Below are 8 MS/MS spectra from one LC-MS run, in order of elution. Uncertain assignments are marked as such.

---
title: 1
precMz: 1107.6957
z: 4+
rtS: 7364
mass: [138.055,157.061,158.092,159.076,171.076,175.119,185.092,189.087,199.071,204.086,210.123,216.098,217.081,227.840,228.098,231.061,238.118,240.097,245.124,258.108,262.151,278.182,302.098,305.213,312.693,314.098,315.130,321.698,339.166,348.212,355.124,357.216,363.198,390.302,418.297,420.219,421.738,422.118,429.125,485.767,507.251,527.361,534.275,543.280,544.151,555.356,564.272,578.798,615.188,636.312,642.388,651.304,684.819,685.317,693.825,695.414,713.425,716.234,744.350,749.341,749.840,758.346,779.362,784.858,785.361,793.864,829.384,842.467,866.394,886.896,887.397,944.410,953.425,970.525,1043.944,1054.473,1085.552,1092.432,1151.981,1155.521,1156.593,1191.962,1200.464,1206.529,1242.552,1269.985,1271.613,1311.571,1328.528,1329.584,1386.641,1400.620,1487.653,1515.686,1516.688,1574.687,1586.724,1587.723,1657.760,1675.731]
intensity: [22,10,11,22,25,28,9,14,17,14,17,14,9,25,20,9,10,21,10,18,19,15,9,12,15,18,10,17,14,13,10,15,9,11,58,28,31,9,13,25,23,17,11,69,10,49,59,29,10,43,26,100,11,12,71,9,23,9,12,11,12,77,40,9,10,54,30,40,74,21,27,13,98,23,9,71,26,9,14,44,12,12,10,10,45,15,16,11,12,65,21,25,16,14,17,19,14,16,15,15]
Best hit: [TMTpro]-LHSAEQDADDEAADDT[Phospho]DDTS[Phospho]SVTSSASSTTSSQSGSGTSR [doubtful] / [TMTpro]-LHSAEQDADDEAADDTDDTS[Phospho]S[Phospho]VTSSASSTTSSQSGSGTSR [doubtful] / [TMTpro]-LHSAEQDADDEAADDT[Phospho]DDTSS[Phospho]VTSSASSTTSSQSGSGTSR [doubtful] / [TMTpro]-LHSAEQDADDEAADDTDDT[Phospho]S[Phospho]SVTSSASSTTSSQSGSGTSR [doubtful]
Localization is not certain.
Identified fragments under the best match:
y(1)-NH3+ 158.09
internal SA 159.08
internal TS-H2O 171.08
y(1)+ 175.12
internal TS 189.09
internal DT-H2O 199.07
internal SQ 216.10
internal DT 217.08
internal DD 231.06
internal EQ-H2O 240.10
y(2)-NH3+ 245.12
internal EQ 258.11
y(2)+ 262.15
b(2)++ 278.18
internal DAD 302.10
tag ion 305.21
b(3)-H2O++ 312.69
internal QDA 315.13
b(3)++ 321.70
b(4)-H2O++ 348.21
b(4)++ 357.22
y(3)+ 363.20
a(1)+ 390.30
b(1)+ 418.30
y(4)+ 420.22
b(5)++ 421.74
b(6)++ 485.77
y(5)+ 507.25
a(2)+ 527.36
b(7)-H2O++ 534.28
b(7)++ 543.28
b(2)+ 555.36
y(6)+ 564.27
b(8)++ 578.80
b(9)++ 636.31
b(3)+ 642.39
y(7)+ 651.30
b(10)-H2O++ 684.82
b(10)-NH3++ 685.32
b(10)++ 693.83
b(4)-H2O+ 695.41
b(4)+ 713.43
b(11)-H2O++ 749.34
b(11)-H2O++ M+1 749.84
b(11)++ 758.35
y(8)+ 779.36
b(12)-H2O++ 784.86
b(12)-H2O++ M+1 785.36
b(12)++ 793.86
b(13)++ 829.38
b(5)+ 842.47
y(9)+ 866.39
b(14)++ 886.90
b(14)++ M+1 887.40
b(15)++ 944.41
y(10)+ 953.43
b(6)+ 970.53
y(11)+ 1054.47
b(7)+ 1085.55
b(17)++ 1092.43
y(12)+ 1155.52
b(8)+ 1156.59
b(19)-NH3++ 1191.96
b(19)++ 1200.46
y(13)+ 1242.55
b(9)+ 1271.61
y(14)-H2O+ 1311.57
y(14)+ 1329.58
b(10)+ 1386.64
y(15)+ 1400.62
y(16)+ 1487.65
b(11)+ 1515.69
b(11)+ M+1 1516.69
y(17)+ 1574.69
b(12)+ 1586.72
b(12)+ M+1 1587.72
b(13)+ 1657.76
y(18)+ 1675.73

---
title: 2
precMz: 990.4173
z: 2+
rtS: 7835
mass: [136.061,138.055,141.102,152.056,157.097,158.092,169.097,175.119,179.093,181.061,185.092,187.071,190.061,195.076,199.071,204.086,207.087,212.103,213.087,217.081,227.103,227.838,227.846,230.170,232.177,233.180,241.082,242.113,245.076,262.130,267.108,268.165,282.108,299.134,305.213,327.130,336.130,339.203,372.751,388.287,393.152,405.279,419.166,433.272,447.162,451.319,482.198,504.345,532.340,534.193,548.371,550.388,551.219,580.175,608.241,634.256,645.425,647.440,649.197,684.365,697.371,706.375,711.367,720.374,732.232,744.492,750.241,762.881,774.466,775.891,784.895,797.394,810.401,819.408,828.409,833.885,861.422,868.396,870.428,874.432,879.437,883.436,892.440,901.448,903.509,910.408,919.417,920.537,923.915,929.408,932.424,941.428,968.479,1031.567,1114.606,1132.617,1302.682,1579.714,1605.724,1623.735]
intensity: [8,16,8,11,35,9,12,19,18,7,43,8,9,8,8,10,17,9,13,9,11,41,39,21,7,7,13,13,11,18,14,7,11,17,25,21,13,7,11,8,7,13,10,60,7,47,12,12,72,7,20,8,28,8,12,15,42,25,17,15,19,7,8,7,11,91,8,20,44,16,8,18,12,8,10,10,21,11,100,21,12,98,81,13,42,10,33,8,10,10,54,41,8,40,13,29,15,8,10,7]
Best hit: [TMTpro]-QVIEEQTTS[Phospho]HES[Phospho]Q [fairly confident]
Chemical formula: C69[13C]7H125N19[15N]2O36P2 | Theoretical neutral mass: 1978.8247 Da | Bond coverage: 9 of 12
Identified fragments:
tag ion 305.21
a(1)+ 405.28
b(1)+ 433.27
y(4)-H3PO4+ 482.20
a(2)+ 504.35
b(2)+ 532.34
y(4)+ 580.18
b(3)+ 645.43
y(5)-H3PO4+ 649.20
b(10)-H3PO4++ 720.37
y(6)-H3PO4+ 750.24
b(4)+ 774.47
b(11)-H3PO4++ 784.90
b(11)++ 833.89
b(12)-H3PO4++ 868.40
b(5)+ 903.51
p-H3PO4++ 941.43
b(6)+ 1031.57
b(7)-H2O+ 1114.61
b(7)+ 1132.62
b(9)-H3PO4+ 1302.68

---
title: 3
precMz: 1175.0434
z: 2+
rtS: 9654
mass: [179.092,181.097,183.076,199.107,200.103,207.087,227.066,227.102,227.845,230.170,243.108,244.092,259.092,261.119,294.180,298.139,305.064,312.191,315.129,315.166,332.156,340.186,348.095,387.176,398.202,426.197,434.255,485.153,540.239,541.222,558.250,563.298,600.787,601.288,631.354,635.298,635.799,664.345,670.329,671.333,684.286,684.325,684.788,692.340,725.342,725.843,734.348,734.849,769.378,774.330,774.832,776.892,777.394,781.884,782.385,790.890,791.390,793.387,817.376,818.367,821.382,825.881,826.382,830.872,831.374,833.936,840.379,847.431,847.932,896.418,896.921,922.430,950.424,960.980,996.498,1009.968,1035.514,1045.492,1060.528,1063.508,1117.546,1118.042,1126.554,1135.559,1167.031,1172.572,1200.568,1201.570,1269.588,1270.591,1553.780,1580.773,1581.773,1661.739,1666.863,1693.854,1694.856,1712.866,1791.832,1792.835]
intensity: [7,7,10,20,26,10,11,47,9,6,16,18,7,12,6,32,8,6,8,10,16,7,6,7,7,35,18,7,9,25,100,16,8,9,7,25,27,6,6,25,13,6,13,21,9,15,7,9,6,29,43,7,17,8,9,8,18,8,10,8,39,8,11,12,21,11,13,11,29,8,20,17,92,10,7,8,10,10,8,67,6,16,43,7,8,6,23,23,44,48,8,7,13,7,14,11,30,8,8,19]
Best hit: [TMTpro]-EEEEEIHS[Phospho]PTLLPEAQN [confident]
Chemical formula: C91[13C]7H155N22[15N]2O40P | Theoretical neutral mass: 2348.0746 Da | Bond coverage: 12 of 16
Identified fragments:
internal PT-H2O 181.10
internal PT 199.11
internal AQ 200.10
internal PE 227.10
y(2)-H2O+ 243.11
y(2)-NH3+ 244.09
internal EE 259.09
y(2)+ 261.12
internal PTL-H2O 294.18
internal PEA 298.14
internal HS[Phospho] 305.06
internal PTL 312.19
y(3)-NH3+ 315.13
y(3)+ 332.16
internal LPE 340.19
internal PEAQ 426.20
b(1)+ 434.26
y(5)-H2O+ 540.24
y(5)-NH3+ 541.22
y(5)+ 558.25
b(2)+ 563.30
b(8)-H3PO4++ 635.30
b(8)-H3PO4++ M+1 635.80
a(3)+ 664.35
y(6)+ 671.33
b(8)++ 684.29
b(8)++ M+1 684.79
b(3)+ 692.34
b(10)-H3PO4++ 734.35
b(10)-H3PO4++ M+1 734.85
b(10)-H2O++ 774.33
b(10)-H2O++ M+1 774.83
b(11)-H3PO4++ 790.89
a(4)+ 793.39
b(4)+ 821.38
b(11)-H2O++ 830.87
b(11)-H2O++ M+1 831.37
b(12)-H3PO4++ 847.43
b(12)++ 896.42
a(5)+ 922.43
b(5)+ 950.42
a(6)+ 1035.51
b(6)-H2O+ 1045.49
b(6)+ 1063.51
a(7)+ 1172.57
b(7)+ 1200.57
b(7)+ M+1 1201.57
b(8)-H3PO4+ 1269.59
b(8)-H3PO4+ M+1 1270.59
b(11)-H3PO4+ 1580.77
b(11)-H3PO4+ M+1 1581.77
b(12)-H3PO4+ 1693.85
b(12)+ 1791.83

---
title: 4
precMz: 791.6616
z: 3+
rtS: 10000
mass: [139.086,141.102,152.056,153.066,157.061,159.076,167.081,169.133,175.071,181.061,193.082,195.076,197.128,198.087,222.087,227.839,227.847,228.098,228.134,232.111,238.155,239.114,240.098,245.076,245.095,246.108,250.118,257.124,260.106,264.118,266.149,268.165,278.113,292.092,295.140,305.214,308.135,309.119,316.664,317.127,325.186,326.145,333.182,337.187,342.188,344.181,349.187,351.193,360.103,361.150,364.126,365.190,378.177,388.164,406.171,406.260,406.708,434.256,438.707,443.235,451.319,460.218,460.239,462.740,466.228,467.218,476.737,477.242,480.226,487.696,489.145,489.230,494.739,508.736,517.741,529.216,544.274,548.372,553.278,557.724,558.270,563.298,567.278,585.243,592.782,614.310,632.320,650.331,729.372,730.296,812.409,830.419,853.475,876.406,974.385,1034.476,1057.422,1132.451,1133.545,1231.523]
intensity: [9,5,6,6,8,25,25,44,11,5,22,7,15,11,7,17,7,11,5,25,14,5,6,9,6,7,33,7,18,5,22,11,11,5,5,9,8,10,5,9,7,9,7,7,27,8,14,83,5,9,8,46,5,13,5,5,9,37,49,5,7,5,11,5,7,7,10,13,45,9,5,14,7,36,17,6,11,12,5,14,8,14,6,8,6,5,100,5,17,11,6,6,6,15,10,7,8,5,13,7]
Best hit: [TMTpro]-EES[Phospho]PM[Oxidation]TGVC[Carbamidomethyl]VQQS[Phospho]PVASS [confident]
Chemical formula: C84[13C]7H152N22[15N]2O41P2S2 | Theoretical neutral mass: 2371.9639 Da | Bond coverage: 9 of 17
Identified fragments:
y(2)-H2O+ 175.07
y(2)+ 193.08
y(3)-H2O+ 246.11
y(3)+ 264.12
internal PVA 268.17
tag ion 305.21
internal GVC[Carbamidomethyl] 317.13
internal S[Phospho]PV 364.13
internal C[Carbamidomethyl]VQ 388.16
a(1)+ 406.26
b(1)+ 434.26
y(5)+ 460.24
b(2)+ 563.30
b(3)-H3PO4+ 632.32
b(4)-H3PO4+ 729.37
b(3)+ 730.30
b(5)-H3PO4+ 876.41
b(5)+ 974.39
b(7)-H3PO4+ 1034.48
b(6)-H2O+ 1057.42
b(7)+ 1132.45
b(8)-H3PO4+ 1133.55
b(8)+ 1231.52

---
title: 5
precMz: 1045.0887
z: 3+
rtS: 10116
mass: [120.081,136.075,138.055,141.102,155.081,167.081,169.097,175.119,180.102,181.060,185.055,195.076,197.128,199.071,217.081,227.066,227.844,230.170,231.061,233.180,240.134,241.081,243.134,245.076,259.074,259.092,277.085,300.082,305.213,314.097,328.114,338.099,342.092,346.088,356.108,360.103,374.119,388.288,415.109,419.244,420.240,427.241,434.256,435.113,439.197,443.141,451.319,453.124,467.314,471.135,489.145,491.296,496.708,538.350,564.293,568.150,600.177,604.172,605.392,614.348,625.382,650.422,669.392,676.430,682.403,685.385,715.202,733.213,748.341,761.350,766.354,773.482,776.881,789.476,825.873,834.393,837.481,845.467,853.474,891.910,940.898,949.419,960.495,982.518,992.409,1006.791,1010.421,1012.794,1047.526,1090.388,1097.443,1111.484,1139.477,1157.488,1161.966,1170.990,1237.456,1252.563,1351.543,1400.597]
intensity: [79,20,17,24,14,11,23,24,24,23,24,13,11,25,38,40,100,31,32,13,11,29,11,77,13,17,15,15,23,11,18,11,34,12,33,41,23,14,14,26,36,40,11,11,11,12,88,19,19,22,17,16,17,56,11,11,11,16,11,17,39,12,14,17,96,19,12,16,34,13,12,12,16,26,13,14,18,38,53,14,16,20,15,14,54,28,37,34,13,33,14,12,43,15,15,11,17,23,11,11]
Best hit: [TMTpro]-DSGS[Phospho]DEDFLM[Oxidation]EDDDDSDYGSSK[TMTpro] [confident]
Chemical formula: C112[13C]14H188N25[15N]4O59PS | Theoretical neutral mass: 3132.2412 Da | Bond coverage: 11 of 21
Identified fragments:
Imm-F 120.08
Imm-Y 136.08
tag ion 305.21
internal DED-H2O 342.09
internal DDD 346.09
internal DED 360.10
b(1)+ 420.24
y(1)+ 451.32
y(2)+ 538.35
b(3)+ 564.29
y(3)+ 625.38
y(4)+ 682.40
b(5)-H3PO4+ 748.34
y(5)+ 845.47
y(6)+ 960.50
b(7)-H3PO4+ 992.41
y(7)+ 1047.53
b(7)+ 1090.39
b(8)-H3PO4+ 1139.48
b(8)+ 1237.46
b(9)-H3PO4+ 1252.56

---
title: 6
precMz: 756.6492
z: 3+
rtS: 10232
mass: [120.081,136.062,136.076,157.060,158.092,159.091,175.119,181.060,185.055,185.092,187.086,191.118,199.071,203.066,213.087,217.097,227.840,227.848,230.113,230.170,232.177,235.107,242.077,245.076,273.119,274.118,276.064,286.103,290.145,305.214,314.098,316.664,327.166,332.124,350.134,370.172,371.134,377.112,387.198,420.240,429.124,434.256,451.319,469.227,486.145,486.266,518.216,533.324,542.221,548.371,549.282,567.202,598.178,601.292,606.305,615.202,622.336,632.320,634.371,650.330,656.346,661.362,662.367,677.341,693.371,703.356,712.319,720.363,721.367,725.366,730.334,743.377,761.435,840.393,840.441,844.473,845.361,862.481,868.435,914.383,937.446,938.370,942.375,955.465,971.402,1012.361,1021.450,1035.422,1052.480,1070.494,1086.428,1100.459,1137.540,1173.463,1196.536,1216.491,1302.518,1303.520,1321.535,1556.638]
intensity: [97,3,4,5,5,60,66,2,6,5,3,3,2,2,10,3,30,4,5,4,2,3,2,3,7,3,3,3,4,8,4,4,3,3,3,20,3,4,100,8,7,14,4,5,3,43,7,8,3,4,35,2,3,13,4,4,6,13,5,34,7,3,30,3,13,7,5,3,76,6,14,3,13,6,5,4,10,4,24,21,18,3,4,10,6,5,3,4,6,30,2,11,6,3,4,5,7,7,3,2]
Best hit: [TMTpro]-EDTAFSDWS[Phospho]DEDVPDR [confident]
Chemical formula: C87[13C]7H136N21[15N]2O40P | Theoretical neutral mass: 2266.9228 Da | Bond coverage: 15 of 15
Identified fragments:
Imm-F 120.08
y(1)-NH3+ 158.09
Imm-W 159.09
y(1)+ 175.12
internal SD-H2O 185.06
internal PD-CO 185.09
internal SD 203.07
internal PD 213.09
internal FS-H2O 217.10
internal FS 235.11
internal DE 245.08
y(2)-NH3+ 273.12
y(2)+ 290.15
tag ion 305.21
internal FSD-H2O 332.12
internal FSD 350.13
y(3)-NH3+ 370.17
y(3)+ 387.20
b(1)+ 434.26
y(4)+ 486.27
b(2)+ 549.28
y(5)+ 601.29
a(3)+ 622.34
b(3)-H2O+ 632.32
b(3)+ 650.33
a(4)+ 693.37
b(4)-H2O+ 703.36
y(6)-H2O+ 712.32
b(4)+ 721.37
y(6)+ 730.33
a(5)+ 840.44
y(7)+ 845.36
b(5)+ 868.44
y(8)-H3PO4+ 914.38
b(6)+ 955.47
y(8)+ 1012.36
b(7)-H2O+ 1052.48
b(7)+ 1070.49
y(9)-H3PO4+ 1100.46
y(11)-H3PO4+ 1302.52
y(11)-H3PO4+ M+1 1303.52

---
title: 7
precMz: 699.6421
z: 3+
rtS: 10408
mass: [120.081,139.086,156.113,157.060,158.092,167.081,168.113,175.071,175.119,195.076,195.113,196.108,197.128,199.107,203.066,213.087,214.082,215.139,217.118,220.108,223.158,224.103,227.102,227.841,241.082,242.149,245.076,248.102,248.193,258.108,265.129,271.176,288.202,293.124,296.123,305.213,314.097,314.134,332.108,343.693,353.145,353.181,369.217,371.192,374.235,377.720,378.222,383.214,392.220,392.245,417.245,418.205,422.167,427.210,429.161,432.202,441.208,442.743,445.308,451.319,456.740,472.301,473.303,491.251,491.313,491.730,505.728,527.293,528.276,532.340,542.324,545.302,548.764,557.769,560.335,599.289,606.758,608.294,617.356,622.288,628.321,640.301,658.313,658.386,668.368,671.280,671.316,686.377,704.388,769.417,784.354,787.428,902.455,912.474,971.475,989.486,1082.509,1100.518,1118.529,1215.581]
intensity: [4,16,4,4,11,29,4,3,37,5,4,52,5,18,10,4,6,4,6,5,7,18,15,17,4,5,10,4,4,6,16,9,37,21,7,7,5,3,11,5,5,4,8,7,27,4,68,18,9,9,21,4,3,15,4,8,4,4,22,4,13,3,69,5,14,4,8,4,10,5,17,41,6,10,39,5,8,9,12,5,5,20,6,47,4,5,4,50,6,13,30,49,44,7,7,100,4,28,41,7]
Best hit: [TMTpro]-SVS[Phospho]GS[Phospho]PESDELQELR [fairly confident] / [TMTpro]-S[Phospho]VSGS[Phospho]PESDELQELR [doubtful]
Localization is not certain.
Chemical formula: C74[13C]7H136N20[15N]2O38P2 | Theoretical neutral mass: 2095.9037 Da | Bond coverage: 13 of 14
Identified fragments under the best match:
y(1)-NH3+ 158.09
internal SD-CO 175.07
y(1)+ 175.12
internal PE-CO 199.11
internal SD 203.07
internal PE 227.10
internal LQ 242.15
internal DE 245.08
internal QE 258.11
y(2)-NH3+ 271.18
y(2)+ 288.20
internal PES-H2O 296.12
tag ion 305.21
internal ESD-H2O 314.10
internal PES 314.13
internal ESD 332.11
internal ELQ-H2O 353.18
internal ELQ 371.19
b(1)+ 392.25
y(3)+ 417.25
internal PESD 429.16
b(2)-H2O+ 473.30
b(2)+ 491.31
y(4)-H2O+ 527.29
y(4)-NH3+ 528.28
y(4)+ 545.30
b(3)-H3PO4+ 560.34
y(10)-H2O++ 599.29
y(10)++ 608.29
b(4)-H3PO4+ 617.36
b(3)-H2O+ 640.30
b(3)+ 658.31
y(5)+ 658.39
y(12)-H3PO4++ 671.32
y(6)-H2O+ 769.42
b(5)-H3PO4+ 784.35
y(6)+ 787.43
y(7)+ 902.46
y(8)-H2O+ 971.48
y(8)+ 989.49
y(9)-H2O+ 1100.52
y(9)+ 1118.53
y(10)+ 1215.58

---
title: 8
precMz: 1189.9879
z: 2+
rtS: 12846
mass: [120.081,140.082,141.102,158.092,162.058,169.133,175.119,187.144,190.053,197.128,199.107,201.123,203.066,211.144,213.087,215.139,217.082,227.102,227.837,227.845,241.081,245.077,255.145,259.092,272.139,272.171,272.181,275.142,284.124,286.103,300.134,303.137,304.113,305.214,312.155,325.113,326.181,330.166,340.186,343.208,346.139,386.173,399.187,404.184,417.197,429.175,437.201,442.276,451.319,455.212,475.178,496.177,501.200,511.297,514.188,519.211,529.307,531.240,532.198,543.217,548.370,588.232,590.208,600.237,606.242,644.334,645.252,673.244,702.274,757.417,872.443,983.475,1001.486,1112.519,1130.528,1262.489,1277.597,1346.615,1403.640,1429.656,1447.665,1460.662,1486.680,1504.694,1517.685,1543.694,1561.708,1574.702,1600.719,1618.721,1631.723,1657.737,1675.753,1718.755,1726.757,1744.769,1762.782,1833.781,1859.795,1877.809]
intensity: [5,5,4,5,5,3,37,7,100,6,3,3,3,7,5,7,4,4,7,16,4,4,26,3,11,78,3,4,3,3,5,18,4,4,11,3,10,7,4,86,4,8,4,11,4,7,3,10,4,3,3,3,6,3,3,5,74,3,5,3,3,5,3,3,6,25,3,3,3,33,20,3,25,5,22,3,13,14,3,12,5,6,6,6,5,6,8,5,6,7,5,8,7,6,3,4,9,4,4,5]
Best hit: [Acetyl]-M[Oxidation]LTDSGGGGTS[Phospho]FEEDLDSVAPR [fairly confident]
Chemical formula: C94H148N25O43PS | Theoretical neutral mass: 2377.9621 Da | Bond coverage: 16 of 21
Identified fragments:
Imm-F 120.08
y(1)-NH3+ 158.09
a(1)+ 162.06
y(1)+ 175.12
internal LT-CO 187.14
b(1)+ 190.05
internal LT-H2O 197.13
internal DS 203.07
internal LT 215.14
internal TD 217.08
internal EE-H2O 241.08
internal ED 245.08
y(2)-NH3+ 255.15
internal EE 259.09
y(2)+ 272.17
a(2)+ 275.14
internal TDS-H2O 286.10
b(2)+ 303.14
internal TDS 304.11
internal LTD-H2O 312.16
y(3)-NH3+ 326.18
internal LTD 330.17
b(3)-CH4SO+ 340.19
y(3)+ 343.21
b(3)-H2O+ 386.17
b(3)+ 404.18
internal LTDS 417.20
y(4)+ 442.28
b(4)-CH4SO+ 455.21
b(4)-H2O+ 501.20
y(5)-H2O+ 511.30
b(4)+ 519.21
y(5)+ 529.31
b(5)-H2O+ 588.23
b(5)+ 606.24
y(6)+ 644.33
b(6)-H2O+ 645.25
b(7)-H2O+ 702.27
y(7)+ 757.42
y(8)+ 872.44
y(9)-H2O+ 983.48
y(9)+ 1001.49
y(10)-H2O+ 1112.52
y(10)+ 1130.53
y(11)+ 1277.60
y(12)-H3PO4+ 1346.62
y(13)-H3PO4+ 1447.67
y(14)-H3PO4+ 1504.69
y(15)-H3PO4+ 1561.71
y(16)-H3PO4+ 1618.72
y(17)-H3PO4+ 1675.75
y(18)-H3PO4+ 1762.78
y(19)-H3PO4+ 1877.81

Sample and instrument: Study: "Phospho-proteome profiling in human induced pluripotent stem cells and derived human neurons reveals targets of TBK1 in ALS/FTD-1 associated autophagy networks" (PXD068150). organism=Homo sapiens. Recorded for this sample: method: TMTpro 18-plex, Orbitrap HCD MS2. Digestion of the proteins employed trypsin. Fragmentation used: HCD.